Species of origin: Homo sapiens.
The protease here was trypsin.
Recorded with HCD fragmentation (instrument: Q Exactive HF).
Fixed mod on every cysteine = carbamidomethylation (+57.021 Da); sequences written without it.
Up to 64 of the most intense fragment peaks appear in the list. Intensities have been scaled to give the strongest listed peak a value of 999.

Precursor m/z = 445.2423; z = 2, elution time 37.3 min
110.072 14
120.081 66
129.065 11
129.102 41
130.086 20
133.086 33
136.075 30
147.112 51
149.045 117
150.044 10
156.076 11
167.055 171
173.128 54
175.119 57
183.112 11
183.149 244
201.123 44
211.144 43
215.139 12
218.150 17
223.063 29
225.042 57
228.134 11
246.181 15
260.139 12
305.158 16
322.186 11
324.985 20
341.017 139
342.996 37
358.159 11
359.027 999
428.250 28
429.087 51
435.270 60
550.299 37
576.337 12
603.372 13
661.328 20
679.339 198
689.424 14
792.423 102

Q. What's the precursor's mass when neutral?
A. Subtract 1.00728 from the m/z and multiply the result by 2: 888.470 Da.

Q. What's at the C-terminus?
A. It is arginine (R).

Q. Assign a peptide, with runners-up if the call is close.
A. PIEDLFR
Certainty: 99%

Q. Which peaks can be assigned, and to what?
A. 120.081 [imm. F], 175.119 [y1], 183.149 [a2], 211.144 [b2], 305.158 [y2-17], 322.186 [y2], 358.159 [IED internal], 435.270 [y3], 550.299 [y4], 661.328 [y5-18], 679.339 [y5], 792.423 [y6]

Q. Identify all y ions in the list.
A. y1, y2, y3, y4, y5 and y6.

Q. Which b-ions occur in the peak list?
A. b2.